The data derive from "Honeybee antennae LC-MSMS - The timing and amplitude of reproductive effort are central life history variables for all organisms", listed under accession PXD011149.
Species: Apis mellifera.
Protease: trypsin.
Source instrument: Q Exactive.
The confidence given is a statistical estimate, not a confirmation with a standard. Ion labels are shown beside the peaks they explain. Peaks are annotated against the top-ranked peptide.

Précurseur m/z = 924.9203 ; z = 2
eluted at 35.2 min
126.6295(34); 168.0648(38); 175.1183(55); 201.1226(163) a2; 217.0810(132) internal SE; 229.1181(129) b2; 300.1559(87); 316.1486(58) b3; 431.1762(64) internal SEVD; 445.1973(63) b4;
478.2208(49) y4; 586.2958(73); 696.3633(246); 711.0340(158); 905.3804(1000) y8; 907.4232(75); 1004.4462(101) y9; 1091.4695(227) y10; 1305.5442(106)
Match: DISEVDVSVPSENDESK
Posterior probability: 0.90
Other candidates: none
Modifications: none | Mass error: -0.6 ppm | From protein: Eukaryotic translation initiation factor 5B (408556, A0A7M7GQQ5) | Position in protein: 157-173 | Organism: Apis mellifera | Order not shown by the fragments: D1-I2, V5-V7, P10-N13, D14-K17